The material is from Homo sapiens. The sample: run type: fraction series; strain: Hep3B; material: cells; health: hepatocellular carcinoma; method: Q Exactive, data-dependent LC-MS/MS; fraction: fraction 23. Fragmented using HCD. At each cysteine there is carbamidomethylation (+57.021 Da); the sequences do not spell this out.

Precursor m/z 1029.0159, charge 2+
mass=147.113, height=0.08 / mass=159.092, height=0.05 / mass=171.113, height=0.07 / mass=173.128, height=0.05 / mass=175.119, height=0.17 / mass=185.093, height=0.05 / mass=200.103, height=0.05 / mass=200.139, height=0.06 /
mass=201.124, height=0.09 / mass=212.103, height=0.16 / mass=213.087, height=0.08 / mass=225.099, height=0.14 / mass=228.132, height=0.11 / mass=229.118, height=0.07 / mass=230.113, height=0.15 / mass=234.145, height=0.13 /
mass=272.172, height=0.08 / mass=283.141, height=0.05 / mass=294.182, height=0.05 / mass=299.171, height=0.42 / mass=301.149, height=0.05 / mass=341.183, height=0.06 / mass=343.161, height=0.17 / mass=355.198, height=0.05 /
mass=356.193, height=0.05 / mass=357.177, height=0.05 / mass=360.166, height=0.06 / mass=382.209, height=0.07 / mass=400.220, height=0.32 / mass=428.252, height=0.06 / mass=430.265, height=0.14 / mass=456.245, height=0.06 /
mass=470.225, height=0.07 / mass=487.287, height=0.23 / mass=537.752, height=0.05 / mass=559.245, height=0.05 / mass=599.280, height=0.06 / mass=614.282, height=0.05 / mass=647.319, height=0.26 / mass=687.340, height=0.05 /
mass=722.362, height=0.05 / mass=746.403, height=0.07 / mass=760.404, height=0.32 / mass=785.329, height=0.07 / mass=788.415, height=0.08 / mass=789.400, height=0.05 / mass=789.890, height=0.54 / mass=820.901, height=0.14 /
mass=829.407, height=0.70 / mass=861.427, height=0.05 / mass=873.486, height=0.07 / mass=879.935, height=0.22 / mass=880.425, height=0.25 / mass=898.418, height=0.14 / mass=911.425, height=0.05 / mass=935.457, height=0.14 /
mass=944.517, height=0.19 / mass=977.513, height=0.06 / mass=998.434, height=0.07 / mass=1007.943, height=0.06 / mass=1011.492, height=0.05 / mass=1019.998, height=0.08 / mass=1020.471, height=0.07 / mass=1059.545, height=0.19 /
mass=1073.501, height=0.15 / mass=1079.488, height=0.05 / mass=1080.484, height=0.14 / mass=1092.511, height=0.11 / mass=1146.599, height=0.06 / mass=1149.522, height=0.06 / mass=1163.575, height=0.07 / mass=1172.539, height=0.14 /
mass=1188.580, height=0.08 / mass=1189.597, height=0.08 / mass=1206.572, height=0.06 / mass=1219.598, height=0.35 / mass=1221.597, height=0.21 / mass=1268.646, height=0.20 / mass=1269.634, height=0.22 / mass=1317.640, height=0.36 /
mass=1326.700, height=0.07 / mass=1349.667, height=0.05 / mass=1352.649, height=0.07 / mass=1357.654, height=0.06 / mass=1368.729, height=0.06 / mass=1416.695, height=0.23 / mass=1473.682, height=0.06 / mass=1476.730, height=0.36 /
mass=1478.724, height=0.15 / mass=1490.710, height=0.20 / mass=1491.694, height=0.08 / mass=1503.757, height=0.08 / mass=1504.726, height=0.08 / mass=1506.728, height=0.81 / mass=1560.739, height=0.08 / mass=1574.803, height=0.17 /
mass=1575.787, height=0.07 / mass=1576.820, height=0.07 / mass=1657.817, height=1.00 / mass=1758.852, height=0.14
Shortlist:
1. VAQTPGSVEEDALLCGPVSK [firm]
Chemical formula: C87H145N23O32S
Theoretical neutral mass: 2056.0147 Da
Bond coverage: 17 of 19
Neutral mass: 2056.017 Da
Stretches of unproven order: V1-A2, P17-V18
Explained peaks: y1 (147.11), b2 (171.11), internal AQ (200.10), internal VE-CO (201.12), internal QT-H2O (212.10), internal VE (229.12), internal QT (230.11), y2 (234.15), internal AQT-H2O (283.14), b3 (299.17), internal AQT (301.15), internal PGSV (341.18), internal TPGS (343.16), b4-H2O (382.21), b4 (400.22), y4 (430.27), internal PGSVE (470.23), y5 (487.29), y6 (647.32), y7 (760.40), y16-NH3^2 (820.90), y16^2 (829.41), y8 (873.49), y17^2 (879.94), y18-NH3^2 (935.46), y9 (944.52), precursor-H2O^2 (1020.00), y10 (1059.55), y11 (1188.58), y12 (1317.64), y13 (1416.70), y14 (1503.76), y15 (1560.74), y16 (1657.82), y17 (1758.85)